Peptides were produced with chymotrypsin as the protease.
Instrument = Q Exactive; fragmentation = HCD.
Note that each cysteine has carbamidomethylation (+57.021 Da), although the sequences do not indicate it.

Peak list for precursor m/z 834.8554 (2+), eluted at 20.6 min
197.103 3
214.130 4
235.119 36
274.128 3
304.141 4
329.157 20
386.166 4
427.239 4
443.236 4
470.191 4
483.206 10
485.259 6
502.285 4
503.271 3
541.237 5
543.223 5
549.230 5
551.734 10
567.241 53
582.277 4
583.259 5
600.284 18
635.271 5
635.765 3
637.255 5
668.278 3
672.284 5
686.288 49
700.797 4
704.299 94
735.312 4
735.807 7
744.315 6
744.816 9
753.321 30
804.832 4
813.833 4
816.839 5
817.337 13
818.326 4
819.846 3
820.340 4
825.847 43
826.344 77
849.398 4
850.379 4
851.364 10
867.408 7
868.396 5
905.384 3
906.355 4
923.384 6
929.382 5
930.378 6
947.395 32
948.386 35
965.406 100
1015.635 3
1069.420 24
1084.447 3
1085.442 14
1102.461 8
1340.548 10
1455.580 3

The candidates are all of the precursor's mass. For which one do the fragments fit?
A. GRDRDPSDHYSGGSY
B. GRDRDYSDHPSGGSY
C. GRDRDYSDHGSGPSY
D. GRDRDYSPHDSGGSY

Option B. b and y ions matched to peaks: 11 for A, 19 for B, 17 for C and 13 for D.

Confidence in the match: confident
Matched peaks: {"b2-NH3": 197.103, "b2": 214.130, "int(HP)": 235.119, "b3": 329.157, "int(PSGGS)": 386.166, "y5": 470.191, "b8++": 483.206, "b4": 485.259, "b9-NH3++": 543.223, "y6-H2O": 549.230, "b9++": 551.734, "y6": 567.241, "b5-H2O": 582.277, "b5-NH3": 583.259, "b5": 600.284, "b12++": 672.284, "y7-H2O": 686.288, "b13++": 700.797, "y7": 704.299, "b14-H2O++": 735.312, "b14-NH3++": 735.807, "b14++": 744.315, "b14++ isotope": 744.816, "precursor-H2O++": 825.847, "precursor-NH3++": 826.344, "b7": 850.379, "y9": 906.355, "b8-H2O": 947.395, "b8-NH3": 948.386, "b8": 965.406, "y10": 1069.420, "b9-H2O": 1084.447, "b9-NH3": 1085.442, "b9": 1102.461, "y12": 1340.548, "y13": 1455.580}